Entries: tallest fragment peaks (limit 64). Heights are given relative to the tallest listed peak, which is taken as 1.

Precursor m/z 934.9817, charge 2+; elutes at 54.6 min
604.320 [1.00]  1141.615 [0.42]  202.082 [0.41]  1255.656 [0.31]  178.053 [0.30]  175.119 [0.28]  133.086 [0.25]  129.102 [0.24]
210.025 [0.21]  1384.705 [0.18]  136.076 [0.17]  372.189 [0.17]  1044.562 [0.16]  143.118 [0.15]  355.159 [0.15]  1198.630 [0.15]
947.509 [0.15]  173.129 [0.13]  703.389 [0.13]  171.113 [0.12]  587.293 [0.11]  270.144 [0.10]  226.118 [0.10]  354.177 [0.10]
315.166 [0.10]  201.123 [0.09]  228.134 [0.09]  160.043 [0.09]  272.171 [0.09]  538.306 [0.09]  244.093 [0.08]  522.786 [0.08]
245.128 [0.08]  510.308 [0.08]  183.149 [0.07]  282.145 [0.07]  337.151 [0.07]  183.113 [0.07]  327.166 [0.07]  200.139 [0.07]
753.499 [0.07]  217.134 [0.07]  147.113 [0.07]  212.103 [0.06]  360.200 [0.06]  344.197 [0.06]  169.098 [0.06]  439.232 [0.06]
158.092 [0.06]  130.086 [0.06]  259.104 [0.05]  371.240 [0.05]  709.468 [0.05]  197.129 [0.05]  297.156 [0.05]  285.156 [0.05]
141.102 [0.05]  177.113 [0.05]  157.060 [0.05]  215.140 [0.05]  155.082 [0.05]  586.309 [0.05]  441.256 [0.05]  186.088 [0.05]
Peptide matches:
  SNIGIEGGPPPFVPFGQR: probable
Mods: none | Formula: C86H129N23O24 | Calculated monoisotopic mass: 1867.9581 Da | Precursor error: -4.9 ppm | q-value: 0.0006 | Residues whose order the peaks leave open: S1-N2, P11-F12, P14-F15, G16-Q17
Peak identities:
143.118,internal IG-CO
155.082,internal GP
158.092,y1-NH3
171.113,internal IG
175.119,y1
186.088,internal GQ
197.129,internal VP
200.139,internal NI-CO
202.082,b2
212.103,internal GGP
217.134,internal PF-CO
228.134,internal NI
244.093,internal EGG
245.128,internal PF
285.156,internal NIG
297.156,b3-H2O
315.166,b3
344.197,internal PFV
354.177,b4-H2O
355.159,b4-NH3
360.200,y3
372.189,b4
439.232,internal PPPF
522.786,y9²⁺
538.306,internal PPPFV
587.293,y5-NH3
604.320,y5
703.389,y6
947.509,y8
1044.562,y9
1141.615,y10
1198.630,y11
1255.656,y12
1384.705,y13

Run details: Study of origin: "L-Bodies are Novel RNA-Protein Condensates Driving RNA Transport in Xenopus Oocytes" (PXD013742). Organism: Xenopus laevis. The study isolates L-bodies, RNA-protein condensates involved in RNA localization in Xenopus oocytes, and characterizes their proteome. Cross-linked stage II oocyte lysate was separated by size-exclusion chromatography, and void-volume fraction pools were immunoprecipitated with antibodies against an hnRNP protein or Staufen, or with control IgG, for LC-MS/MS. Conditions of this sample: material: oocyte lysate, cross-linked, size-exclusion void-volume fractions; time: stage II oocyte. Proteolysis: trypsin. MS instrument: Q Exactive.